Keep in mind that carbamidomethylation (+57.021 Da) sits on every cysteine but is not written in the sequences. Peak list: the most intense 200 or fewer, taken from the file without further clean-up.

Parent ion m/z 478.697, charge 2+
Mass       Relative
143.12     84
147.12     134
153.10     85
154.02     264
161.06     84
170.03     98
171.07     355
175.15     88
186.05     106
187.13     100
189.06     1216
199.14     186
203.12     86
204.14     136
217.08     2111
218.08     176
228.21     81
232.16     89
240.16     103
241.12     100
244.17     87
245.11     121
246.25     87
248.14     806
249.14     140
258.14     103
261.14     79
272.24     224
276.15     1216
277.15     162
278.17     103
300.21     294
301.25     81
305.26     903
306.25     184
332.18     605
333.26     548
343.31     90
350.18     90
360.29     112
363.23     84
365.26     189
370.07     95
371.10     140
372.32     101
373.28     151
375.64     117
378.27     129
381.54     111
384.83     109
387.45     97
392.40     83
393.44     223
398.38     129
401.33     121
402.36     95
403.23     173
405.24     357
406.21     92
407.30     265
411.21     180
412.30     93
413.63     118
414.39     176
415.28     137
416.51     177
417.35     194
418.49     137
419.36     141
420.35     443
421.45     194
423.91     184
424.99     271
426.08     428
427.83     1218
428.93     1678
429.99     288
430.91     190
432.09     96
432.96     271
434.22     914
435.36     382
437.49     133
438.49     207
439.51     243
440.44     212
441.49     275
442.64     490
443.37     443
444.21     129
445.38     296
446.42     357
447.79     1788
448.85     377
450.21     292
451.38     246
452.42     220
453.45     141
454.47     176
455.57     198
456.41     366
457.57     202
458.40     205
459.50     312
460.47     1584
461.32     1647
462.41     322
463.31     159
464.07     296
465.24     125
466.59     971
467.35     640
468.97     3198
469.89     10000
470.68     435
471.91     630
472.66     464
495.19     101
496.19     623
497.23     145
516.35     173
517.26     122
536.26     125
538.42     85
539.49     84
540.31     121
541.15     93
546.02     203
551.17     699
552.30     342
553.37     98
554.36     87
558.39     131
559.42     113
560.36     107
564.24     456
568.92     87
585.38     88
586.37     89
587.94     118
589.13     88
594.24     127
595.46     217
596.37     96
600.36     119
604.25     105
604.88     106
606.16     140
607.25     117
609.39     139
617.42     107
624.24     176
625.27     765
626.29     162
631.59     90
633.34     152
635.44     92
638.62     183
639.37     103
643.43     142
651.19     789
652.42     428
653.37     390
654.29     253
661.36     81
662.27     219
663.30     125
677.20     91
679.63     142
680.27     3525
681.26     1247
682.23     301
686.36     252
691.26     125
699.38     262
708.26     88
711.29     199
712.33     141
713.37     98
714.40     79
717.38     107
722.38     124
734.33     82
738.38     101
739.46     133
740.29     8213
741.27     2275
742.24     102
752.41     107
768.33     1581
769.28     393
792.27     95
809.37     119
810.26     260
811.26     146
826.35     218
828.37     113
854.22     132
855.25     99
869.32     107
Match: SEDEYGEK, 0.99
PTMs: none
Calculated mass: 955.3771 Da
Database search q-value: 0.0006
Measured neutral mass: 955.379 Da
Residues the ladder does not order: S1-E2, Y5-G6
Labelled peaks:
189.06: a2
217.08: b2
276.15: y2
332.18: b3
469.89: p-18^2
496.19: y4
497.23: y4+i
625.27: y5
626.29: y5+i
681.26: b6
682.23: b6+i
740.29: y6
741.27: y6+i
810.26: b7
811.26: b7+i

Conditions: Organism: Magallana gigas. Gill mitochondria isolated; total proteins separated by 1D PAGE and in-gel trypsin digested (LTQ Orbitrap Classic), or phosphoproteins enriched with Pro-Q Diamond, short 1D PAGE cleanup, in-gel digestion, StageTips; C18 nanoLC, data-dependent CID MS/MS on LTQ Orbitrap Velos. Proteolysis: trypsin. Fragment tolerance: 0.5 m/z.